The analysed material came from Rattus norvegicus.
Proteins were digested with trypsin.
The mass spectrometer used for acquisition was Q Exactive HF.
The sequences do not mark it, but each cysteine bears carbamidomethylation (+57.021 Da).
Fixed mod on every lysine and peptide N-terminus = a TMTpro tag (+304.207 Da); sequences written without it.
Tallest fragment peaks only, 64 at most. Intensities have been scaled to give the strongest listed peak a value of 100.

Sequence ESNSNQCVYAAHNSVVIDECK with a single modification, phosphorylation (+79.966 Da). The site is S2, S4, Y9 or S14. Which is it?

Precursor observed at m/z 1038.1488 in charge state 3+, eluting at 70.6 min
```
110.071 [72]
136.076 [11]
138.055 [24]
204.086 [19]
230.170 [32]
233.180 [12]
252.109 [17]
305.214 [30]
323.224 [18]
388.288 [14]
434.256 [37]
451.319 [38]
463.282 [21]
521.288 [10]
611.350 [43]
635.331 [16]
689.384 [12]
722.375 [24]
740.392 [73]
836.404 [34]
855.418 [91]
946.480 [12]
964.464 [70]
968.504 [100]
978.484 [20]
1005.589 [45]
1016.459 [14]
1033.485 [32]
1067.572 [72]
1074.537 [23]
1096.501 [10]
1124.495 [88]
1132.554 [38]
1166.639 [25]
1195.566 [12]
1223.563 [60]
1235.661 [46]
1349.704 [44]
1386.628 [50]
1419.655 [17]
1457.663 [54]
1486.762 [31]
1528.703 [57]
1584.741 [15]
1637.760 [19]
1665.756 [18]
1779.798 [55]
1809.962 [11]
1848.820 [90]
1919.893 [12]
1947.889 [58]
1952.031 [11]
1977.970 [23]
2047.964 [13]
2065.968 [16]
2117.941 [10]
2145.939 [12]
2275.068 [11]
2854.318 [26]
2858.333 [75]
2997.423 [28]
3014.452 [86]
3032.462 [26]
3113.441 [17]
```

Site = S14; peptide = ESNSNQCVYAAHNS(ph)VVIDECK. b10 at 1457.663, b11 at 1528.703 and b13 at 1779.798: consistent with S14, not with Y9. b6 at 964.464, b7 at 1124.495 and b8 at 1223.563 can be matched with the modification on S14, but not with it on S4. Localization to S14 is in line with b6 at 964.464, b7 at 1124.495 and b8 at 1223.563; localization to S2 is not.

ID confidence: 99%
Identified fragments: 451.319 [y1 +K], 611.350 [y2 +C], 740.392 [y3 +E], 855.418 [y4 +D], 968.504 [y5 +I], 1067.572 [y6 +V], 1166.639 [y7 +V], 1584.741 [y10 +HNS(ph)], 434.256 [b1 +E], 521.288 [b2 +S], 635.331 [b3 +N], 836.404 [b5 +SN], 964.464 [b6 +Q], 1124.495 [b7 +C], 1223.563 [b8 +V], 1386.628 [b9 +Y], 1457.663 [b10 +A], 1528.703 [b11 +A], 1665.756 [b12 +H], 1779.798 [b13 +N], 1235.661 [y8-H3PO4], 1349.704 [y9-H3PO4], 1486.762 [y10-H3PO4], 1637.760 [y11-H2O], 1848.820 [b14-H3PO4], 1947.889 [b15-H3PO4], 2275.068 [b18-H3PO4], 1096.501 [a7], 1195.566 [a8], 252.109 [HN internal], 110.071 [immonium H], 136.076 [immonium Y], 305.214 [tag ion]